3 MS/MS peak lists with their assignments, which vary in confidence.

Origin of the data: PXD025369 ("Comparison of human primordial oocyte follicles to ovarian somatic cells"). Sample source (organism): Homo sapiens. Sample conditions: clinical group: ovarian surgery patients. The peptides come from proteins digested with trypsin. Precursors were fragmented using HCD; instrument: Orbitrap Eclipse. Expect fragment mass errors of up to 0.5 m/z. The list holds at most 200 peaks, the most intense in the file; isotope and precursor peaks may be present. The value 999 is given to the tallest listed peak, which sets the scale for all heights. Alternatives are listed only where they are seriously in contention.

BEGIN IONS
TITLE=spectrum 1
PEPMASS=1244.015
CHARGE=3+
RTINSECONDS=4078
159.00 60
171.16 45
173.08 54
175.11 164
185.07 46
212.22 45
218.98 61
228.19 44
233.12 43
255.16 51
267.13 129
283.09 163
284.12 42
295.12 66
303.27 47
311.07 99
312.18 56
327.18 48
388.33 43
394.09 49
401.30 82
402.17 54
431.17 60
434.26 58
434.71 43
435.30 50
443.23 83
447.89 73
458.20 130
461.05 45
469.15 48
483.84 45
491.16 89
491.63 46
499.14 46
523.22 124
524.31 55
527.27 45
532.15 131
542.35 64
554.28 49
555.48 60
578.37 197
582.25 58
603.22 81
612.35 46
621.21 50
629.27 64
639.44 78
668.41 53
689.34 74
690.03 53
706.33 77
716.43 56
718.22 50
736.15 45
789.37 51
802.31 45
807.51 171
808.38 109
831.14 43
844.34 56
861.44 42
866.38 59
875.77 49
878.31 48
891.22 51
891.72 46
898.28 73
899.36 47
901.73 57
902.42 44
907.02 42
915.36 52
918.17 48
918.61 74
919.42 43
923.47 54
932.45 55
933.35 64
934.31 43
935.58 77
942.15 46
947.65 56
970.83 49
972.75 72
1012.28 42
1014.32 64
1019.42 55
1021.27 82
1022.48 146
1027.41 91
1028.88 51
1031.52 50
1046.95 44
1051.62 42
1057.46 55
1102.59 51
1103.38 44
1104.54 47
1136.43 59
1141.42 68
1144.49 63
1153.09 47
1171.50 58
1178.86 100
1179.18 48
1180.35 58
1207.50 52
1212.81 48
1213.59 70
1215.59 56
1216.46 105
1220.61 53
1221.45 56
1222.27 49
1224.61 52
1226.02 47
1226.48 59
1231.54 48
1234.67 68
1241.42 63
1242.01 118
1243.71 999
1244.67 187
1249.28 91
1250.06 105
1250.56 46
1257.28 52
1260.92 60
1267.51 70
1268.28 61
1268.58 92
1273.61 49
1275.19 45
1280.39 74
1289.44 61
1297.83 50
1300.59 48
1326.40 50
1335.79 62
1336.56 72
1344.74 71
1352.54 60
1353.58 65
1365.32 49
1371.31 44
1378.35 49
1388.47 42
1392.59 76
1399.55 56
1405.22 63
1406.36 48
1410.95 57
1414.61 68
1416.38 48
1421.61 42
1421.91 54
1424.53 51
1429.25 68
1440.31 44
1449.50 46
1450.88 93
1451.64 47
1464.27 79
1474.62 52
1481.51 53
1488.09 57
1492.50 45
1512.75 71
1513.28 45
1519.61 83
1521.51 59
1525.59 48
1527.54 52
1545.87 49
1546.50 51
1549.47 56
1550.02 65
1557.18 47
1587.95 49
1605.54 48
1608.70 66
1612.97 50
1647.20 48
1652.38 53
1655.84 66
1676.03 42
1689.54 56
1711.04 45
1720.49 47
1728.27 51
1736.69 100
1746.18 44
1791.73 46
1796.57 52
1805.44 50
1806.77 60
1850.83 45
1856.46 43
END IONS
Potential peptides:
1) GTFKYRISVGAPVYMAAVIEYLAAEILELAGNAAR picked at isotope +2	0.50
2) another sequence or form	0.50
Assignments: 159.00 -> b2 | 175.11 -> y1 | 228.19 -> y2-H2O | 431.17 -> y4 | 434.26 -> b4 | 555.48 -> b10^2 | 639.44 -> b12^2 | 866.38 -> b7 | 907.02 -> b17^2 | 1027.41 -> y10 | 1215.59 -> b22^2 | 1226.48 -> y23^2 | 1388.47 -> y27^2 | 1464.27 -> b27^2

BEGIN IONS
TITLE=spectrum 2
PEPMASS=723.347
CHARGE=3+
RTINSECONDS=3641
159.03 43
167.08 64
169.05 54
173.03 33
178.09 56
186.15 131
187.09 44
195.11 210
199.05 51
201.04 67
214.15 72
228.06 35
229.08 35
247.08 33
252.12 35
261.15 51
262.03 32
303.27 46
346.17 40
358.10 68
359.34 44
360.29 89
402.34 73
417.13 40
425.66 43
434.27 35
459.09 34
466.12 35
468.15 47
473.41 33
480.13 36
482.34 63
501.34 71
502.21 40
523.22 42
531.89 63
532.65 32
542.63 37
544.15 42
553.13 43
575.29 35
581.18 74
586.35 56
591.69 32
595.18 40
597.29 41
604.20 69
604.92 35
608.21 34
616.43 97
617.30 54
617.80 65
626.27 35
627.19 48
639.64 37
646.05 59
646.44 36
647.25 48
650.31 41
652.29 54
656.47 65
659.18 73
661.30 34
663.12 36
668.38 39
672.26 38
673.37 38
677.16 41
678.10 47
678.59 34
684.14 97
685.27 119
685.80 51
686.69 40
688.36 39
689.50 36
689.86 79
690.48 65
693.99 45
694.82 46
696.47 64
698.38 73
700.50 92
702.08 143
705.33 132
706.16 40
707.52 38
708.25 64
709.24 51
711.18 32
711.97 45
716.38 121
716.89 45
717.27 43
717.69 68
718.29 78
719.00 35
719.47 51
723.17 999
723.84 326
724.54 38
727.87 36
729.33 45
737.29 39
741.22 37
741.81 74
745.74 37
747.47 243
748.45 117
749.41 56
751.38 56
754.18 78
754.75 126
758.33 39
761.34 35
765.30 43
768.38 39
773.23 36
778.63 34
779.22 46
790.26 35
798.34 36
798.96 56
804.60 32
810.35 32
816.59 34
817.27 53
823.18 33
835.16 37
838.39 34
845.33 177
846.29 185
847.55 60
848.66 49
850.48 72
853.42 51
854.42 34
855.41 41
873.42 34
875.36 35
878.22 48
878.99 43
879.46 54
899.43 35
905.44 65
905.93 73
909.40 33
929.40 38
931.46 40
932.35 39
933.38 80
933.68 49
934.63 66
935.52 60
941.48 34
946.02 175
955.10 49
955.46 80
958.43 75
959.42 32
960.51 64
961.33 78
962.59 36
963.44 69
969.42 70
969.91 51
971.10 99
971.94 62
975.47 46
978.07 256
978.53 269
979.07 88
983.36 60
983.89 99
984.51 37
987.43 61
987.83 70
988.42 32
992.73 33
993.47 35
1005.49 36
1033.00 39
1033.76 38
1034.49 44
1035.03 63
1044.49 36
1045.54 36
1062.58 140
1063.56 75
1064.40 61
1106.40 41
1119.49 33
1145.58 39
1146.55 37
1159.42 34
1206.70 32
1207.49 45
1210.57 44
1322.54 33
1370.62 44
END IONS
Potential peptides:
1) GHYTEGAELM[Oxidation]ESVMDVVRK picked at isotope +1	0.99
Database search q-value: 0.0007 | Stretches of unproven order: G1-H2, T4-A7, R18-K19
Assignments: 167.08 -> a2 | 195.11 -> b2 | 303.27 -> y2 | 358.10 -> b3 | 402.34 -> y3 | 501.34 -> y4 | 531.89 -> y9^2 | 616.43 -> y5 | 617.80 -> b11^2 | 661.30 -> b12^2 | 716.38 -> b7 | 747.47 -> y6 | 748.45 -> y6 M+1 | 845.33 -> b8 | 905.44 -> y16^2 | 958.43 -> b9 | 959.42 -> b9 M+1 | 1062.58 -> y9 | 1063.56 -> y9 M+1

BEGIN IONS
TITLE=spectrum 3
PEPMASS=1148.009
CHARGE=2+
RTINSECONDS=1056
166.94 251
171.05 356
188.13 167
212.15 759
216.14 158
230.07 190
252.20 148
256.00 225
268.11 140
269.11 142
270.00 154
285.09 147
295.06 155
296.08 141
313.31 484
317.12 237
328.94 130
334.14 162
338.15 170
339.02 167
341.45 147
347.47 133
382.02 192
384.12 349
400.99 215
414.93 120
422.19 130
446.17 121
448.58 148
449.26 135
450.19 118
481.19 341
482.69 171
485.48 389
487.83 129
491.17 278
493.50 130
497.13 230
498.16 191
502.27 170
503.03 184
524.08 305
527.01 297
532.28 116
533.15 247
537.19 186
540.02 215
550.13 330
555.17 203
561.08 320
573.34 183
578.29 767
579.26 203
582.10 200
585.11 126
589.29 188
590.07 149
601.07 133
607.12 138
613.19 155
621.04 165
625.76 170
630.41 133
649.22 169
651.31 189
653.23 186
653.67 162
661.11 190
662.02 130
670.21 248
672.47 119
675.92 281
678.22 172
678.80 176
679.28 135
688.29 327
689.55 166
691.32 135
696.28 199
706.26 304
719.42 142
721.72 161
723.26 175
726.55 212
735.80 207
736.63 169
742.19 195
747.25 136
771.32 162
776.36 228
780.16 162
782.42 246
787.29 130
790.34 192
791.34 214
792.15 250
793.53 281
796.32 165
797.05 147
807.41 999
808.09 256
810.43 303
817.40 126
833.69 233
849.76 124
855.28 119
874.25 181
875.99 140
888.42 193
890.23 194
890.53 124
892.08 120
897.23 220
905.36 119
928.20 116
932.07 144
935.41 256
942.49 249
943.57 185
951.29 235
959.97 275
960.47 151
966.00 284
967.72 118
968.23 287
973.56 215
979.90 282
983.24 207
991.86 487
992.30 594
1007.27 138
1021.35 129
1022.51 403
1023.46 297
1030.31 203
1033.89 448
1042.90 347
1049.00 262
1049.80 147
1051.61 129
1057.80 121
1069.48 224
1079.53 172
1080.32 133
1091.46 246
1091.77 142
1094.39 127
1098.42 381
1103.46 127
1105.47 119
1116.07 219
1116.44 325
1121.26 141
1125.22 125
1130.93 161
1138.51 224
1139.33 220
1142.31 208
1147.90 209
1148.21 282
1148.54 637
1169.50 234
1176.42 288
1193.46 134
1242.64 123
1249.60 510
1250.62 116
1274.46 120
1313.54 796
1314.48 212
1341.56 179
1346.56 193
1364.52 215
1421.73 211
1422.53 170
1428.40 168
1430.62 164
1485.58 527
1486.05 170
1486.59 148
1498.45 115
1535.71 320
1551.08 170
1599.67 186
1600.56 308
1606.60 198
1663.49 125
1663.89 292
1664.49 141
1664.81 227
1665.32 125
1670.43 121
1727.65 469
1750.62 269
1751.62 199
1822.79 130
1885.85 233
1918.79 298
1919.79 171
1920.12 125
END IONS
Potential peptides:
1) PNTPASGANGDGSM[Oxidation]SQTQSGSTVK	0.99
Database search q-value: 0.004 | Stretches of unproven order: P1-N2, G7-A8, G10-D11, G12-S13, G20-K24
Assignments: 212.15 -> b2 | 285.09 -> a3 | 295.06 -> b3-H2O | 313.31 -> b3 | 481.19 -> b5 | 491.17 -> y5 | 578.29 -> y6 | 579.26 -> y6 M+1 | 678.22 -> b8-H2O | 696.28 -> b8 | 706.26 -> y7 | 790.34 -> y8-NH3 | 807.41 -> y8 | 810.43 -> b9 | 935.41 -> y9 | 992.30 -> y21^2 | 1022.51 -> y10 | 1023.46 -> y10 M+1 | 1042.90 -> y22^2 | 1169.50 -> y11 | 1313.54 -> y13 | 1314.48 -> y13 M+1 | 1485.58 -> y15 | 1599.67 -> y16 | 1727.65 -> y18 | 1885.85 -> y20